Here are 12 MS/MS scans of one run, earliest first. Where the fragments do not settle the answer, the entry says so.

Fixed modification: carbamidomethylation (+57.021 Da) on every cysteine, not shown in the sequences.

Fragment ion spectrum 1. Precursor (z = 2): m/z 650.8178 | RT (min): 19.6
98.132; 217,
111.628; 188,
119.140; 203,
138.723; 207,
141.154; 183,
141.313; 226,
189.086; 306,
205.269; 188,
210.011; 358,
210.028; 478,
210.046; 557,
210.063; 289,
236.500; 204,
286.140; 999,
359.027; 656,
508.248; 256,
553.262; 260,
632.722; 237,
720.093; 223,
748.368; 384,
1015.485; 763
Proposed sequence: no reliable match
Observed mass: 1299.621 Da

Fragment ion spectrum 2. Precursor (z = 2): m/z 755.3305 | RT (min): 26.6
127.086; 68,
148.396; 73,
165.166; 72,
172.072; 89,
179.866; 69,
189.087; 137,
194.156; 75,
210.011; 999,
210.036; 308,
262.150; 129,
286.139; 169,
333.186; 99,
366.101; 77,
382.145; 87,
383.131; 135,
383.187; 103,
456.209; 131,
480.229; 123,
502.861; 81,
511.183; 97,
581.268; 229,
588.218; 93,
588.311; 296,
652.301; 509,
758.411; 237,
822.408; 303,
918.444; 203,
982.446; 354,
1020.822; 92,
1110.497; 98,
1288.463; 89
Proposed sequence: unknown
Observed mass: 1508.646 Da

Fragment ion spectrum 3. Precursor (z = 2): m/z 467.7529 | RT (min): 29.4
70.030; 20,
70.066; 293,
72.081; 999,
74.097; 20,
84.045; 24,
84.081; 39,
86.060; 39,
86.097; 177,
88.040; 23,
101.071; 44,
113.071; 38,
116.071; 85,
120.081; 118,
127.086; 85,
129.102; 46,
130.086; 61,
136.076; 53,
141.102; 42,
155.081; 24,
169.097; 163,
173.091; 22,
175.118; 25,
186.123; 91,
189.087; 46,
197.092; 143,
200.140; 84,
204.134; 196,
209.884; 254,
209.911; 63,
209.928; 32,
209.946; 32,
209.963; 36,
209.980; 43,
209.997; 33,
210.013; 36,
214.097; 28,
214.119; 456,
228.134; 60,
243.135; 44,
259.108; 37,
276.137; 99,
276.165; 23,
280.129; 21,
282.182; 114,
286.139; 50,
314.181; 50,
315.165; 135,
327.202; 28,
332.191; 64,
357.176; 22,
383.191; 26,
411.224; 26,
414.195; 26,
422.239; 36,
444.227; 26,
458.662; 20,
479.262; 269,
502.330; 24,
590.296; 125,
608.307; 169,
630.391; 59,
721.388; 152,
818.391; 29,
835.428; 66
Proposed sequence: not identified
Observed mass: 933.491 Da

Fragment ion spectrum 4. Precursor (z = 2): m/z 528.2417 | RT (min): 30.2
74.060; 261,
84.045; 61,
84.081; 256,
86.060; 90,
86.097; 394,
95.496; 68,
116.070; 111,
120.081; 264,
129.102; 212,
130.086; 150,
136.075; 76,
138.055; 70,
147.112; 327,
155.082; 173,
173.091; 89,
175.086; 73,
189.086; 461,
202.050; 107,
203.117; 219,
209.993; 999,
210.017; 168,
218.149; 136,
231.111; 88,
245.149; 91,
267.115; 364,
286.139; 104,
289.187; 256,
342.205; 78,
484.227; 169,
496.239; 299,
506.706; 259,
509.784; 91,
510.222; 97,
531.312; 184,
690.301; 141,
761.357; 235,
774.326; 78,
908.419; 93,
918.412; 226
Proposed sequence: M(+15.99)FDDLEAAK
Conf.: 90%
Error: +4.5 ppm
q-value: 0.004
Observed mass: 1054.469 Da
Assigned peaks: {"y1 +K": 147.112, "y2 +A": 218.149, "y3 +A": 289.187, "y5 +LE": 531.312, "y7 +DD": 761.357, "y1-H2O": 129.102, "y1-NH3": 130.086, "b2-CH4SO": 231.111, "b7-CH4SO": 774.326, "a2": 267.115, "precursor-CH4SO++": 496.239, "immonium E-H2O": 84.045, "immonium K-NH3": 84.081, "immonium L/I": 86.097, "immonium F": 120.081}

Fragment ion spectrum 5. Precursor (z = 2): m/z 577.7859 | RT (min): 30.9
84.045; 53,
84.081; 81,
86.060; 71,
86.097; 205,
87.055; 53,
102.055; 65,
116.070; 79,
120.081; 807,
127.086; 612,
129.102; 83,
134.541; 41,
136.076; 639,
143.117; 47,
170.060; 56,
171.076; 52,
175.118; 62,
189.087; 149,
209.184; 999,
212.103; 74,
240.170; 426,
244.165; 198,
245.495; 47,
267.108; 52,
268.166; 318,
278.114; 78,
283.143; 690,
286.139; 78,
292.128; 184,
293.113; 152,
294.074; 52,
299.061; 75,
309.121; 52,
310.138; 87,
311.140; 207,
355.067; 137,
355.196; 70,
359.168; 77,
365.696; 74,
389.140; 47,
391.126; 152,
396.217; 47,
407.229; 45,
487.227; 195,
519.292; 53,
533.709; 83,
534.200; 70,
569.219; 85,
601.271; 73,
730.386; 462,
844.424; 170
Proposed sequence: FYNPNFQPK
Conf.: 70%
Observed mass: 1153.557 Da
Assigned peaks: {"y2 +PK": 244.165, "y4 +FQ": 519.292, "y6 +PN": 730.386, "y6++": 365.696, "y7 +N": 844.424, "b2 +FY": 311.140, "y1-H2O": 129.102, "y3-NH3": 355.196, "a2": 283.143, "internal PNF": 359.168, "internal PNFQ": 487.227, "immonium Q-NH3": 84.045, "immonium K-NH3": 84.081, "immonium N": 87.055, "immonium F": 120.081, "immonium Y": 136.076}

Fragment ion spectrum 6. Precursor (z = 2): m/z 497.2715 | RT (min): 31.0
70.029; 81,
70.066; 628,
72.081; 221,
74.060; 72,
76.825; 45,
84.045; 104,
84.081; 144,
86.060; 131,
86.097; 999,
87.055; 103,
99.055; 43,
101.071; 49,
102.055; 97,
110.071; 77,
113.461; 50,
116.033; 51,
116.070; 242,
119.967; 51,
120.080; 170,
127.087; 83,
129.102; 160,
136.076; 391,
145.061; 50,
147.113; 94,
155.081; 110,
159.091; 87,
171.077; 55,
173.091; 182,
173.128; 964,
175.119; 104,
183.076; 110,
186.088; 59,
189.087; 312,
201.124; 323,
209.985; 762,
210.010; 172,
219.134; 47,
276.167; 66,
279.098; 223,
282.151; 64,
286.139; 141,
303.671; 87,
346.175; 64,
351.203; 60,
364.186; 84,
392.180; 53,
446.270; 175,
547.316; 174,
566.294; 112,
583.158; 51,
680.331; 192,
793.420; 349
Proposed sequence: SILNSQGFK
Conf.: 80%
Observed mass: 992.528 Da
Assigned peaks: {"y1 +K": 147.113, "y3 +GF": 351.203, "y5 +SQ": 566.294, "y6 +N": 680.331, "y7 +L": 793.420, "b2 +SI": 201.124, "y1-H2O": 129.102, "a2": 173.128, "immonium Q-NH3": 84.045, "immonium K-NH3": 84.081, "immonium L/I": 86.097, "immonium N": 87.055, "immonium Q": 101.071, "immonium F": 120.080}

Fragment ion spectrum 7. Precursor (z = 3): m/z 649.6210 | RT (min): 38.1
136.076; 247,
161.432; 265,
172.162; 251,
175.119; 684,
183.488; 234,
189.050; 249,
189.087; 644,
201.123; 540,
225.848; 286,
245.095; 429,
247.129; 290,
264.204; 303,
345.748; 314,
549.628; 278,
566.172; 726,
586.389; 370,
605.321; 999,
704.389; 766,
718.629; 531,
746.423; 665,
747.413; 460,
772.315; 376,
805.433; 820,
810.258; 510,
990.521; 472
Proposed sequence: M(+15.99)DSTDPM(+15.99)FGQTVTTLDR
Conf.: 90%
Error: +0.7 ppm
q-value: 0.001
Observed mass: 1945.841 Da
Assigned peaks: {"y1 +R": 175.119, "y5": 605.321, "y6 +V": 704.389, "y7 +T": 805.433, "y9 +GQ": 990.521, "b5": 566.172, "b7 +PM(+15.99)": 810.258, "internal ST": 189.087, "internal TV": 201.123, "internal PM(+15.99)": 245.095}

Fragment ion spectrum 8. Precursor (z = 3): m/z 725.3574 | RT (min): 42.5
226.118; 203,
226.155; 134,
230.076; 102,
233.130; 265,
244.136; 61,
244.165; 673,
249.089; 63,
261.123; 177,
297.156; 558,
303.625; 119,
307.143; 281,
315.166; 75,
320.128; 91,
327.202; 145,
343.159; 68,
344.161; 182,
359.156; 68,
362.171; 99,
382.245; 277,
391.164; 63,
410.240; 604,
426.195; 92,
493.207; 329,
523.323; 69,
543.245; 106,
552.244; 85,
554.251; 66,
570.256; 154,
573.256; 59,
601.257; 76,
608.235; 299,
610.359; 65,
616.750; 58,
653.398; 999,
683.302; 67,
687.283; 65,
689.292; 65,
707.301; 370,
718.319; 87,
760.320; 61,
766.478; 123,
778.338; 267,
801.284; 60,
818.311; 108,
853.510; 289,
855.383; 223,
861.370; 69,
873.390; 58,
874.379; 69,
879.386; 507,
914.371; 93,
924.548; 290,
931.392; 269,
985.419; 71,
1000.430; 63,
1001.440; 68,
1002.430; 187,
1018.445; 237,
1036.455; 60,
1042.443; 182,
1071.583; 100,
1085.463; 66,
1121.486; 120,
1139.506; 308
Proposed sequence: DKDNQCGIATM(+15.99)ASIPQAIPK
Conf.: 99%
Error: -0.2 ppm
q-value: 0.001
Observed mass: 2173.050 Da
Assigned peaks: {"y2 +PK": 244.165, "y6": 653.398, "y6++": 327.202, "y7 +I": 766.478, "y8 +S": 853.510, "y9 +A": 924.548, "y10 +M(+15.99)": 1071.583, "b3 +DKD": 359.156, "b5 +NQ": 601.257, "b7 +CG": 818.311, "b8 +I": 931.392, "b9 +A": 1002.430, "b10++ +T": 552.244, "y2-H2O": 226.155, "b2-H2O": 226.118, "b7-NH3": 801.284, "b8-NH3": 914.371, "b9-NH3++": 493.207, "b10-H2O": 1085.463, "b11-H2O++": 616.750, "internal PQA": 297.156, "internal ATM(+15.99)": 320.128, "internal ATM(+15.99)A": 391.164, "internal IPQA": 410.240}

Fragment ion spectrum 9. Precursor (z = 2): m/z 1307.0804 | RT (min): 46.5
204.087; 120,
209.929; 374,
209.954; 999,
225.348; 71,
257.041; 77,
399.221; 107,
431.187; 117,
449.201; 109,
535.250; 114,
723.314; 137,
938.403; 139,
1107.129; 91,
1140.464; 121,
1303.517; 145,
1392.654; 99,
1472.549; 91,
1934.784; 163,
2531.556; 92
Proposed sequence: YTTTLVTDQTWYSDSQGMEMQK
Conf.: 90%
Error: +2.0 ppm
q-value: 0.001
Observed mass: 2612.146 Da
Assigned peaks: {"y4": 535.250, "y6 +GM": 723.314, "y8 +SQ": 938.403, "y10 +SD": 1140.464, "y11 +Y": 1303.517, "y16": 1934.784, "b4-H2O": 449.201}

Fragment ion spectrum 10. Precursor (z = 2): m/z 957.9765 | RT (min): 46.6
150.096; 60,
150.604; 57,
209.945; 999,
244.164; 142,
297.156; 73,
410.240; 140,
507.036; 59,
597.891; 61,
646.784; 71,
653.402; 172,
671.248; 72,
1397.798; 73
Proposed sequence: DNQCGIATMASIPQAIPK
Conf.: 60%
Observed mass: 1913.938 Da
Assigned peaks: {"y2 +PK": 244.164, "y6": 653.402, "y14": 1397.798, "b6-NH3": 671.248, "internal PQA": 297.156, "internal IPQA": 410.240}

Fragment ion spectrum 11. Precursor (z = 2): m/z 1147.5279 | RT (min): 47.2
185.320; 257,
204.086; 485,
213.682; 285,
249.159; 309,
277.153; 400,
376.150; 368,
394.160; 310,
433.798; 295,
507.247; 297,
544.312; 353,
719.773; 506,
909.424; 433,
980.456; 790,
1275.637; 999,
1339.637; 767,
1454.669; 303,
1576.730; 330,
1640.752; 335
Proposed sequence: IYETFGEDPYVASMM(+15.99)GAAAVR
Conf.: 45%
Competing matches: IYETFGEDPYVASM(+15.99)MGAAAVR 40%
Observed mass: 2293.041 Da
Assigned peaks, taking the likeliest candidate: {"y6": 544.312, "y9 +SMM(+15.99)": 909.424, "y10 +A": 980.456, "y13 +PYV": 1339.637, "y14 +D": 1454.669, "y16 +GE": 1640.752, "b2 +IY": 277.153, "b4 +ET": 507.247, "y13-CH4SO": 1275.637, "y16-CH4SO": 1576.730, "a2": 249.159, "internal DPY": 376.150, "internal YET": 394.160}

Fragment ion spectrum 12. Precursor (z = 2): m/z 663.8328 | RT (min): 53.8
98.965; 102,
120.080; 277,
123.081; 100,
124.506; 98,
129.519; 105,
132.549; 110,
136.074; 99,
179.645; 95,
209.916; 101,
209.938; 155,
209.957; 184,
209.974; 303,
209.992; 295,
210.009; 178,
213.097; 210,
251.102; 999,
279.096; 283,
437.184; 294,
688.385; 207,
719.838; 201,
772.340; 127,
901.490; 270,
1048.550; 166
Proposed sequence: DYFNVDELLAK
Conf.: 70%
Observed mass: 1325.651 Da
Assigned peaks: {"y6": 688.385, "y8 +NV": 901.490, "y9 +F": 1048.550, "b2 +DY": 279.096, "a2": 251.102, "immonium F": 120.080, "immonium Y": 136.074}

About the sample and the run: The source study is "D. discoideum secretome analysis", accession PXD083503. Source species: Dictyostelium discoideum. Experimental condition: material: culture supernatant (secretome); treatment: starvation; time: 6 h; medium: phosphate buffer-sorbitol with 100 µM CaCl2. Protein digestion was performed with trypsin. The instrument in this experiment was Q Exactive.